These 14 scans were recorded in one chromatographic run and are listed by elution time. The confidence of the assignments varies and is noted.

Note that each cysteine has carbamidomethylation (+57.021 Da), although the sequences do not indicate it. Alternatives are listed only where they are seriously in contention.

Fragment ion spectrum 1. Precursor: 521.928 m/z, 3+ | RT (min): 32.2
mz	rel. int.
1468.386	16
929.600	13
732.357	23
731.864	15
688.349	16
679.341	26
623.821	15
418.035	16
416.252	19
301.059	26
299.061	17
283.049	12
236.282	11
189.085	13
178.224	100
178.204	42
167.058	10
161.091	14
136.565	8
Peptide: TSEAK(+114.04)KEEMPATK
Confidence: 0.50
Alternative assignments: TSEAKK(+114.04)EEMPATK [0.40]
Positional isomers that this scan does not fully resolve.
Marked peaks for the leading candidate:
m/z 161.091: a2
m/z 189.085: b2
m/z 416.252: y4
m/z 623.821: y10 2+
m/z 679.341: y11-H2O 2+
m/z 688.349: y11 2+
m/z 731.864: y12 2+

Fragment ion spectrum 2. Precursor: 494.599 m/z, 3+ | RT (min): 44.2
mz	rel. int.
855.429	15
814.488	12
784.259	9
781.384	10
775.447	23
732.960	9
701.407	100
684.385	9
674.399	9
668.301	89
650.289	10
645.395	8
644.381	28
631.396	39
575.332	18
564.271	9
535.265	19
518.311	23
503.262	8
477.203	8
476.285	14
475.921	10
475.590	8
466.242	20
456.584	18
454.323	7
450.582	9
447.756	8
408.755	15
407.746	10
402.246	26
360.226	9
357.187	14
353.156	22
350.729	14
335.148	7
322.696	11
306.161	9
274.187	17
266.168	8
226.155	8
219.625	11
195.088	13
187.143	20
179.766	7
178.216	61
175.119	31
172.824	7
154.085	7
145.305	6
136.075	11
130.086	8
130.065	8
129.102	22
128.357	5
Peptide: HGGTLSDLGK(+114.04)QVR
Confidence: 0.99
Marked peaks:
m/z 175.119: y1
m/z 195.088: b2
m/z 274.187: y2
m/z 322.696: y4 2+
m/z 335.148: b4-H2O
m/z 353.156: b4
m/z 402.246: y3
m/z 407.746: y6 2+
m/z 466.242: b5
m/z 535.265: b6-H2O
m/z 644.381: y4
m/z 650.289: b7-H2O
m/z 668.301: b7
m/z 684.385: y5-NH3
m/z 701.407: y5
m/z 781.384: b8
m/z 814.488: y6

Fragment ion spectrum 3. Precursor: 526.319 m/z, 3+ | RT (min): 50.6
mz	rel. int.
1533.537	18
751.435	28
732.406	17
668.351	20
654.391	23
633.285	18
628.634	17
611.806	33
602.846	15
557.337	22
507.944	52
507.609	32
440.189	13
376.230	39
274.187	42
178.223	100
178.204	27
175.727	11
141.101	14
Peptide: GKLEAIITPPPAK(+114.04)K
Confidence: 0.30
Alternative assignments: GKLEAIITPPPAKK(+114.04) [0.25]
Positional isomers that this scan does not fully resolve.
Marked peaks for the leading candidate:
m/z 141.101: b3-H2O 2+
m/z 376.230: y6 2+
m/z 557.337: y4
m/z 654.391: y5
m/z 751.435: y6

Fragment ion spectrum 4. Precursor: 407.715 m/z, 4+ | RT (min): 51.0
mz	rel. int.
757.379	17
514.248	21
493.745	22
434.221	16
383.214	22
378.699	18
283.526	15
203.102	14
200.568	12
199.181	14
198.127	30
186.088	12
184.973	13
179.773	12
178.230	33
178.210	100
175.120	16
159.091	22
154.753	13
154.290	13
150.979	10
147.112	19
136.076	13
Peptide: KVDWLTEK(+114.04)MHAR
Confidence: 0.85
Marked peaks:
m/z 159.091: imm(W)
m/z 175.120: y1
m/z 378.699: y5 2+
m/z 383.214: y3
m/z 434.221: y6-H2O 2+
m/z 493.745: y7 2+
m/z 514.248: y4

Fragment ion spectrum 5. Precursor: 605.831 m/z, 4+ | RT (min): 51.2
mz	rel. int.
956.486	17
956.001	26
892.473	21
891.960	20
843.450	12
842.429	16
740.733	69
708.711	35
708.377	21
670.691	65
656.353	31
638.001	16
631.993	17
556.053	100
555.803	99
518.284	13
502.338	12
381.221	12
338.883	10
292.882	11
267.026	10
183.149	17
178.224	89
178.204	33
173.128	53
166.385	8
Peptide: SLPLVQVDEKGEK(+114.04)VRPNQNR
Confidence: 0.80
Alternative assignments: SLPLVQVDEK(+114.04)GEKVRPNQNR [0.10]
Positional isomers that this scan does not fully resolve.
Marked peaks for the leading candidate:
m/z 173.128: a2
m/z 555.803: y18 4+
m/z 556.053: y18 4+ iso1
m/z 656.353: y10 2+
m/z 670.691: y16 3+
m/z 708.377: y17 3+
m/z 708.711: y17 3+ iso1
m/z 740.733: y18 3+
m/z 842.429: y13 2+
m/z 891.960: y14 2+
m/z 956.001: y15 2+

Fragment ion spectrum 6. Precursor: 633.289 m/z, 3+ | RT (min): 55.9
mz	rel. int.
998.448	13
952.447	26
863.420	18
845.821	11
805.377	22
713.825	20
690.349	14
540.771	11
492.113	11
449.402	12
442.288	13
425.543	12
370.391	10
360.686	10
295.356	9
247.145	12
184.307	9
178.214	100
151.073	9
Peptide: GDGK(+114.04)WCKFDDDVVSR
Confidence: 0.85
Marked peaks:
m/z 442.288: y4-H2O
m/z 540.771: y9 2+
m/z 690.349: y6
m/z 713.825: y11 2+
m/z 805.377: y7
m/z 863.420: y13 2+
m/z 952.447: y8

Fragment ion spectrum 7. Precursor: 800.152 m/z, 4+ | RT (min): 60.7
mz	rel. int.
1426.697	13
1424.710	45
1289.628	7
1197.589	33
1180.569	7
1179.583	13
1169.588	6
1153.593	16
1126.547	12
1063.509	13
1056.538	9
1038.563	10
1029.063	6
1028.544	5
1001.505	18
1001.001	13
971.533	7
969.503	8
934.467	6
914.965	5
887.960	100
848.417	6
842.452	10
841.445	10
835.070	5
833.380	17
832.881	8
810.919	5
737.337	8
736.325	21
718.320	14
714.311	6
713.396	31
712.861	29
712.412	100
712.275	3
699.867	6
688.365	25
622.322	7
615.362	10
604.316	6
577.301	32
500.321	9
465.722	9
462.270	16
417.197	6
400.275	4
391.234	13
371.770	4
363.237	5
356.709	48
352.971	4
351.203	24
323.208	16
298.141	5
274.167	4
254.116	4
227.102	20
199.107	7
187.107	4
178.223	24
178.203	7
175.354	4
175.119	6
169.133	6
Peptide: YGGSVGSQPPPVAPEPGPVPSSPSQEPPTK(+114.04)R
Confidence: 0.90
Marked peaks:
m/z 175.119: y1
m/z 187.107: internal SV
m/z 199.107: internal PT
m/z 227.102: internal PE
m/z 298.141: internal APE
m/z 351.203: internal PGPV
m/z 356.709: y5 2+
m/z 391.234: internal PPPV
m/z 462.270: internal PPPVA
m/z 577.301: y9 2+
m/z 615.362: y4
m/z 712.412: y5
m/z 712.861: y12 2+
m/z 718.320: b8-H2O
m/z 736.325: b8
m/z 810.919: y14 2+
m/z 833.380: b9
m/z 841.445: y6
m/z 842.452: y6 iso1
m/z 887.960: y16 2+
m/z 969.503: y7
m/z 1001.001: y18 2+
m/z 1001.505: y18 2+ iso1
m/z 1056.538: y8
m/z 1126.547: b12
m/z 1153.593: y9
m/z 1169.588: a13
m/z 1179.583: b13-H2O
m/z 1180.569: b13-NH3
m/z 1197.589: b13
m/z 1424.710: y12

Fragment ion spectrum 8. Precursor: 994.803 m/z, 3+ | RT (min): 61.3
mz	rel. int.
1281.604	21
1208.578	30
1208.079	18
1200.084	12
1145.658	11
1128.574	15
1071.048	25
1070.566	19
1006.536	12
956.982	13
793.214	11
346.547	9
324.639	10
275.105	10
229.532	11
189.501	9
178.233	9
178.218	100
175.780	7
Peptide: EYQFCDGAVSDDLSIHSK(+114.04)QIEGNKK
Confidence: 0.25
Alternative assignments: EYQFCDGAVSDDLSIHSKQIEGNK(+114.04)K [0.25]; EYQFCDGAVSDDLSIHSKQIEGNKK(+114.04) [0.10]
Positional isomers that this scan does not fully resolve.
Marked peaks for the leading candidate:
m/z 275.105: b2-H2O
m/z 956.982: y16 2+
m/z 1006.536: y17 2+
m/z 1070.566: y19 2+
m/z 1208.079: y21 2+
m/z 1208.578: y21 2+ iso1
m/z 1281.604: y22 2+

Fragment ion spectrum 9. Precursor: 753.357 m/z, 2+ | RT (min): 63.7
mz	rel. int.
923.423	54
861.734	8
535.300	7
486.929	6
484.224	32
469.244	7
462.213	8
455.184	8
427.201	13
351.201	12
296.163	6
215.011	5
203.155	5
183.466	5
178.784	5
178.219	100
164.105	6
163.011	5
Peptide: (-17.03)-QLAMGVPEK(+114.04)PHSD
Confidence: 0.90
Marked peaks:
m/z 296.163: b3
m/z 427.201: b4
m/z 455.184: y4
m/z 462.213: y7 2+
m/z 469.244: internal PEK(+114.04)
m/z 484.224: b5
m/z 923.423: y7

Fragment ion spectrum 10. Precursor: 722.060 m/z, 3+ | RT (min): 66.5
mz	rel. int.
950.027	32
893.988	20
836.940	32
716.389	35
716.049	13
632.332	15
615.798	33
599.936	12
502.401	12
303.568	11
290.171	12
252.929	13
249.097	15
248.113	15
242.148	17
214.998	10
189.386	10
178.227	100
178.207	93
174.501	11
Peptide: QHLIYMLNLHRPTCIVR
Confidence: 0.60
Marked peaks:
m/z 248.113: b2-H2O
m/z 249.097: b2-NH3
m/z 632.332: b10 2+
m/z 716.049: p-H2O 3+
m/z 716.389: p-NH3 3+
m/z 836.940: y13 2+
m/z 950.027: y15 2+

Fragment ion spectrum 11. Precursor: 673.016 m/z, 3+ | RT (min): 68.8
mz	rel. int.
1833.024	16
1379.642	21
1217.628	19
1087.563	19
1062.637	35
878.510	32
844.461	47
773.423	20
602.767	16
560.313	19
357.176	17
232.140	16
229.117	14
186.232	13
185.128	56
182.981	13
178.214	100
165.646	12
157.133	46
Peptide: ALVENLCMK(+114.04)AVNQSIGR
Confidence: 0.90
Marked peaks:
m/z 157.133: a2
m/z 185.128: b2
m/z 229.117: internal VE
m/z 232.140: y2
m/z 357.176: internal ENL
m/z 560.313: y5
m/z 773.423: y7
m/z 844.461: y8
m/z 1217.628: y10

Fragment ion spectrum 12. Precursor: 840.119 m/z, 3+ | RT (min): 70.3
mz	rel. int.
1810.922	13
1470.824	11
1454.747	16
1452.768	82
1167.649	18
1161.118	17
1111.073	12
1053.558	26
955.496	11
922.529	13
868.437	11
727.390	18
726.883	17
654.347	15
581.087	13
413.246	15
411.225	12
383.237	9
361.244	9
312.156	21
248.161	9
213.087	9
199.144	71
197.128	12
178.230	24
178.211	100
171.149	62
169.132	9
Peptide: VVVDPVVTEQPSTSSAAK(+114.04)TFITK
Confidence: 0.90
Marked peaks:
m/z 169.132: internal PV-CO
m/z 171.149: a2
m/z 197.128: internal PV
m/z 199.144: b2
m/z 213.087: internal DP
m/z 248.161: y2
m/z 312.156: internal VDP
m/z 361.244: y3
m/z 411.225: internal VVDP
m/z 654.347: internal PVVTEQ
m/z 726.883: y13 2+
m/z 727.390: y13 2+ iso1
m/z 922.529: y7
m/z 955.496: b18 2+
m/z 1053.558: y19 2+
m/z 1111.073: y20 2+
m/z 1452.768: y13
m/z 1810.922: y16

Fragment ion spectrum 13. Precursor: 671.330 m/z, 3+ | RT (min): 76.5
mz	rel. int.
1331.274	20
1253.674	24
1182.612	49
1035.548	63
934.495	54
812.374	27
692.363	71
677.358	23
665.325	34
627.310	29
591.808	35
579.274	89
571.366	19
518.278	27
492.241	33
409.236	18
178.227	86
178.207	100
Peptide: QDLECLAFTK(+114.04)LSETSR
Confidence: 0.90
Marked peaks:
m/z 492.241: y4
m/z 518.278: y8 2+
m/z 579.274: y5
m/z 591.808: y9 2+
m/z 665.325: p-H2O 3+
m/z 692.363: y6
m/z 812.374: b7-H2O
m/z 934.495: y7
m/z 1035.548: y8
m/z 1182.612: y9

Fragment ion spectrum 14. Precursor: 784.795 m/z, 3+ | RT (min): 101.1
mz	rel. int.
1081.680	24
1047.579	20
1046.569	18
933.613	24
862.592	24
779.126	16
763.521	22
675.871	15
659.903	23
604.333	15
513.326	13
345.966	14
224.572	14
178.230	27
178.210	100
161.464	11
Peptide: LRPLGLLVAMK(+114.04)ESLLLSEQK
Confidence: 0.90
Marked peaks:
m/z 604.333: y5
m/z 763.521: b7
m/z 779.126: p-NH3 3+
m/z 862.592: b8
m/z 933.613: b9
m/z 1046.569: y9
m/z 1047.579: y9 iso1

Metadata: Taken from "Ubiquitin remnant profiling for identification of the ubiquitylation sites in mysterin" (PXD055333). organism=Homo sapiens. The sample: strain: HEK293T; material: cells; extract: K-ε-GG ubiquitin remnant peptide enrichment. Proteolysis was carried out with trypsin. The mass spectrometer used was Orbitrap Fusion Lumos, with HCD as the fragmentation method.